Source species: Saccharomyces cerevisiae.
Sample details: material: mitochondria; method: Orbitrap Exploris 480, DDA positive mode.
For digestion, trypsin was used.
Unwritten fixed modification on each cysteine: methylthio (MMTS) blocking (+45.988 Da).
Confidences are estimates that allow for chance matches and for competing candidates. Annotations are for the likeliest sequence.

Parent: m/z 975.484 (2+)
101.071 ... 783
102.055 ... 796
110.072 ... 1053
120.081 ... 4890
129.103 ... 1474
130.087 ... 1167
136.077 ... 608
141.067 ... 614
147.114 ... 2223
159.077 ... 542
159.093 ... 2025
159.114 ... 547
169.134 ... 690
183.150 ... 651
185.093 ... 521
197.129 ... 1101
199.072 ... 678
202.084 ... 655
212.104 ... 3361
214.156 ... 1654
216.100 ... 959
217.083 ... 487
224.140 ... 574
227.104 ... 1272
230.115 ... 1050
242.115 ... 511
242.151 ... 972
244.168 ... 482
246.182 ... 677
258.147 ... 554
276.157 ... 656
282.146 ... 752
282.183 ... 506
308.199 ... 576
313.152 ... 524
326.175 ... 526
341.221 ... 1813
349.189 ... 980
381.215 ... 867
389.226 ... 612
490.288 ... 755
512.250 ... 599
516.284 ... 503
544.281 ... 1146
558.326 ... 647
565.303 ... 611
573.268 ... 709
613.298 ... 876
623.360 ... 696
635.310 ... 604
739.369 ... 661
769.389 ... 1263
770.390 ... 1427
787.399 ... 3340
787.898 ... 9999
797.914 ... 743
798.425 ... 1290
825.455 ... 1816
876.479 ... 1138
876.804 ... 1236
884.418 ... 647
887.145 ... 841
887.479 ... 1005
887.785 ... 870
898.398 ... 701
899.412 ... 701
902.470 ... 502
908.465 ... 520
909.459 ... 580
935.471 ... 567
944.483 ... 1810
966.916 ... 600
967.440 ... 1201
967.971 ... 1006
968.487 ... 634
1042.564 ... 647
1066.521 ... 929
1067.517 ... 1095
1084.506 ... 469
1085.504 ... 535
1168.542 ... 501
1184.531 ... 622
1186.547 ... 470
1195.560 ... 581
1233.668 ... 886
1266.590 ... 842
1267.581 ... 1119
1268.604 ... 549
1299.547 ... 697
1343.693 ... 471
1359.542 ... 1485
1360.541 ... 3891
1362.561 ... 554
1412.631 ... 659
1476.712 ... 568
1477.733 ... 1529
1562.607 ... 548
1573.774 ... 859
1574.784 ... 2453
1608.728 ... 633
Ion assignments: 102.055 -> E immonium, 120.081 -> F immonium, 129.103 -> y1-H2O, 130.087 -> y1-NH3, 141.067 -> b2-H2O, 147.114 -> y1, 159.077 -> b2, 212.104 -> b3-H2O, 230.115 -> b3, 258.147 -> y2-H2O, 276.157 -> y2, 282.183 -> internal PIA, 308.199 -> internal PPI, 490.288 -> y4, 565.303 -> internal PPIAEG, 787.399 -> y15++, 1066.521 -> y10, 1067.517 -> y10 isotope, 1195.560 -> y11, 1266.590 -> y12, 1476.712 -> y14, 1573.774 -> y15
Best hit: ASAFPPIAEGSMDSVTIEK 99%
Mods: none
Molecular formula: C85H136N20O30S
Theoretical neutral mass: 1948.9452 Da
Explained intensity: 26%
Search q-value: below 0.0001
Taxon: Saccharomyces cerevisiae
Order not fixed by the main ion series: A1-S2, P6-I7, G10-V15, T16-I17